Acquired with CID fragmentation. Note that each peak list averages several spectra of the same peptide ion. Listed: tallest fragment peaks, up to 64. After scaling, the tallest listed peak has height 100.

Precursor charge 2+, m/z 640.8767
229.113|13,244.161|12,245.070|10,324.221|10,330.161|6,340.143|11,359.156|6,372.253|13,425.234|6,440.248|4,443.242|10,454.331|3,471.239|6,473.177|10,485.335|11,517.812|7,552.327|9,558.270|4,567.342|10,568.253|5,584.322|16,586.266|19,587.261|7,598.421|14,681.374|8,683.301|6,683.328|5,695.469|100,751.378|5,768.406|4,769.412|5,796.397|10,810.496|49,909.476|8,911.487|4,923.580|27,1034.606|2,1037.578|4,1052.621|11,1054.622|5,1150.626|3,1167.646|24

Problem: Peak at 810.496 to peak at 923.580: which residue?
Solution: Peak-to-peak difference 113.084; matches leucine or isoleucine (L/I), residue mass 113.084.

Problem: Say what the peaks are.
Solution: y2 +PK (244.161); y3 +K (372.253); y4 +L (485.335); y5 +L (598.421); y6 +P (695.469); y7 +D (810.496); y8 +L (923.580); y9 +E (1052.621); y10 +N(+0.98) (1167.646); y10²⁺ (584.322); b2 +LN(+0.98) (229.113); b4 +EL (471.239); b5 +D (586.266); b6 +P (683.328); b7 +L (796.397); b8 +L (909.476); b9 +K (1037.578); y9-H2O (1034.606); y9-H2O²⁺ (517.812); y10-NH3 (1150.626); b3-H2O (340.143); b5-H2O (568.253); a3 (330.161); a4 (443.242); a5 (558.270); a7 (768.406); internal N(+0.98)E (245.070); internal PLL (324.221); internal N(+0.98)ELD (473.177); b5 13C (587.261)

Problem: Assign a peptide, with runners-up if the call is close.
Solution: LN(+0.98)ELDPLLKPK
Certainty: confident
Next best: none close

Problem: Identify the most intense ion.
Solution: m/z 695.469 is assigned as y6, that is, the last 6 residues (PLLKPK), charge 1+.